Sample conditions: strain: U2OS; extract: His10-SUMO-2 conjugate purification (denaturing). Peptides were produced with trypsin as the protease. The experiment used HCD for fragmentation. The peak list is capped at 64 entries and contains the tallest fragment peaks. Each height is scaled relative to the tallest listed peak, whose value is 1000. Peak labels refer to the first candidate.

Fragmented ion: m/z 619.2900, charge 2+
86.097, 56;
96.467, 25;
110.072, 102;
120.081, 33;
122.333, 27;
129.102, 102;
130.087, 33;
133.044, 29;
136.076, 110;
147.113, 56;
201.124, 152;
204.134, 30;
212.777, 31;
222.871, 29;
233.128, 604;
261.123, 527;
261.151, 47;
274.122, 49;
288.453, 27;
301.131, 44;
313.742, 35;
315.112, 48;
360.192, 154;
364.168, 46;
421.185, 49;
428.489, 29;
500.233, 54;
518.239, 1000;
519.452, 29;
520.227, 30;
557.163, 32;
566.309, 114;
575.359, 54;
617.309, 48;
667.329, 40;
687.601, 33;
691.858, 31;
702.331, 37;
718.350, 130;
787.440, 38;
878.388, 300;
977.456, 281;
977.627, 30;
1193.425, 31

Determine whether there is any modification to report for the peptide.
Reportable modification: yes; carbamidomethylation on C4 and carbamidomethylation on C9.

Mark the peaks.
129.10,y1-H2O
130.09,y1-NH3
133.04,imm. C(cam)
136.08,imm. Y
147.11,y1
201.12,internal TV
204.13,y2
233.13,a2
261.12,b2
315.11,internal PGC[+57.0215]
360.19,b3
364.17,y3
421.19,y4
518.24,y5
520.23,b4
617.31,y6
702.33,b6-H2O
718.35,y7
878.39,y8
977.46,y9

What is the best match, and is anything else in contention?
PYVC[+57.0215]TVPGC[+57.0215]GK (confidence 0.99)

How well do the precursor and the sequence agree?
Calculated m/z 619.2888 implies an error of +1.9 ppm.

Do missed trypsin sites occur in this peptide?
No, none.

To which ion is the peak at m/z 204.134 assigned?
At m/z 204.134: y2, corresponding to the last 2 residues (GK), charge 1+.

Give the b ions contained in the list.
b2, b3 and b4.